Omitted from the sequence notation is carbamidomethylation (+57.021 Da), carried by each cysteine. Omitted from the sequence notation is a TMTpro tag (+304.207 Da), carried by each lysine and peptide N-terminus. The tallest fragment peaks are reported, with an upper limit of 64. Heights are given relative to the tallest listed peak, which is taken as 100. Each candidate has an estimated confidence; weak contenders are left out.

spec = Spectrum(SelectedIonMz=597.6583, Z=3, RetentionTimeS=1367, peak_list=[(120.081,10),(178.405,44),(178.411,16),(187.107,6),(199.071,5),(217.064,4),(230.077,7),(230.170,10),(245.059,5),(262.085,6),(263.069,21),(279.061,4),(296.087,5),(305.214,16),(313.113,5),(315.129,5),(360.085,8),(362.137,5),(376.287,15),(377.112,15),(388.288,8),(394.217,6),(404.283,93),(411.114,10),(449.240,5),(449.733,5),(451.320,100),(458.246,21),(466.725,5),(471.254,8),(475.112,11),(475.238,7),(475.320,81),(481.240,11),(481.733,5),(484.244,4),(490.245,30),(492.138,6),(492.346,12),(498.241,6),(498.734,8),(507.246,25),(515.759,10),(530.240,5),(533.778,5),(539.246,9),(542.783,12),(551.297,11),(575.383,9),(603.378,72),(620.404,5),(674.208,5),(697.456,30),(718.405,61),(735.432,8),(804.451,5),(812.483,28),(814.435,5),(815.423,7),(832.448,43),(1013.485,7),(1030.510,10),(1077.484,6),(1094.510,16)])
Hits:
1. VAQDNM[Oxidation]DVFK (confident)
Mods: oxidation on M6; Molecular formula: C66[13C]14H129N15[15N]4O24S; Precursor error: +0.1 ppm; Share of listed intensity explained: 65%; Backbone bonds with an ion: 8 of 9; From protein: Catenin alpha-2 (CTNNA2, P26232); Protein positions: 477-486; Order not shown by the fragments: V8-F9
Peak labels: {"y1": 451.32, "y3": 697.46, "y4": 812.48, "b1": 404.28, "b2": 475.32, "b3": 603.38, "b4": 718.41, "b5": 832.45, "b7": 1094.51, "y5-H2O(2+)": 471.25, "b5-H2O": 814.44, "b5-NH3": 815.42, "b7-CH4SO": 1030.51, "b7-NH3": 1077.48, "a1": 376.29, "a3": 575.38, "a5": 804.45, "int(DN)": 230.08, "int(NM[Oxidation])": 262.09, "int(M[Oxidation]D)": 263.07, "int(AQD)": 315.13, "int(M[Oxidation]DV)": 362.14, "int(DNM[Oxidation])": 377.11, "int(DNM[Oxidation]D)": 492.14, "immonium F": 120.08, "whole tag": 305.21}

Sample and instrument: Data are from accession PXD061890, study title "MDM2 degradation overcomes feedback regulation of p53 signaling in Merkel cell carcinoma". Sample species: Homo sapiens. Proteins were proteolysed with trypsin. Setup: Orbitrap Fusion Lumos, HCD.